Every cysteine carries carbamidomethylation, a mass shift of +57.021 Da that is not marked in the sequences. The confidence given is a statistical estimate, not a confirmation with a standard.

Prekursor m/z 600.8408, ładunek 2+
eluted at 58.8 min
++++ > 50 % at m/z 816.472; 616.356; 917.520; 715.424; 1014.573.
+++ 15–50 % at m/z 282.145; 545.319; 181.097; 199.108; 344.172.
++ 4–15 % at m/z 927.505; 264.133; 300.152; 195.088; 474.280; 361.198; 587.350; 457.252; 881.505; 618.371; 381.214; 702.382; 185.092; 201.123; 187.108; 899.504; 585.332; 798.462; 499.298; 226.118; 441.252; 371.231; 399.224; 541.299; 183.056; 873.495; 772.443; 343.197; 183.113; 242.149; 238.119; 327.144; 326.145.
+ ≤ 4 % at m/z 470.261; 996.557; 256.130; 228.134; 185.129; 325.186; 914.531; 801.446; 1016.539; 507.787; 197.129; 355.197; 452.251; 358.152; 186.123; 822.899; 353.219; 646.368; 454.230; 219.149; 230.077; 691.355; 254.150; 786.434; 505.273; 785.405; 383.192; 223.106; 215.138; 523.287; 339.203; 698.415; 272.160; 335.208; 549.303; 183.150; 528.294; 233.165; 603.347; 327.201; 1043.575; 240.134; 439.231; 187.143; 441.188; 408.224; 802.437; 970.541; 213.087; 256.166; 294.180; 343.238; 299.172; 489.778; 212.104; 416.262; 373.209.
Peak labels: 181.10 int PT-H2O | 183.11 int TV-H2O | 185.13 int AL | 187.11 b2 | 197.13 int VP | 199.11 int PT | 201.12 int TV | 242.15 int VAA | 254.15 int TVA-H2O | 256.17 a3 | 272.16 int TVA | 282.15 int PTT-H2O | 300.15 int PTT | 343.20 int TVAA | 344.17 y2-NH3 | 361.20 y2 | 373.21 int TTVA | 399.22 int VPTT | 457.25 y3-NH3 | 470.26 int PTTVA | 474.28 y3 | 507.79 y9^2 | 528.29 y4-NH3 | 541.30 int PTTVAA | 545.32 y4 | 616.36 y5 | 715.42 y6 | 798.46 y7-H2O | 816.47 y7 | 899.50 y8-H2O | 917.52 y8 | 996.56 y9-H2O | 1014.57 y9
Top candidate: SVPTTVAALWR, 99%
PTMs: none
Molecular formula: C55H89N15O15
Precursor mass error: +0.7 ppm
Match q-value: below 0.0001
Protein: Uncharacterized protein (LMXM_34_0060, E9B5P4)
Protein positions: 307-317
Observed mass: 1199.667 Da
Probably co-isolated: GHYTIGKEIVDLALDR/3 at m/z 600.66, with 195.09 b2 | 358.15 b3 | 587.35 y5 | 702.38 y6 | 801.45 y7 | 914.53 y8 | 1043.58 y9

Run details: Species of origin: Leishmania mexicana MHOM/GT/2001/U1103. Digested with trypsin. Instrument = Q Exactive; fragmentation = HCD.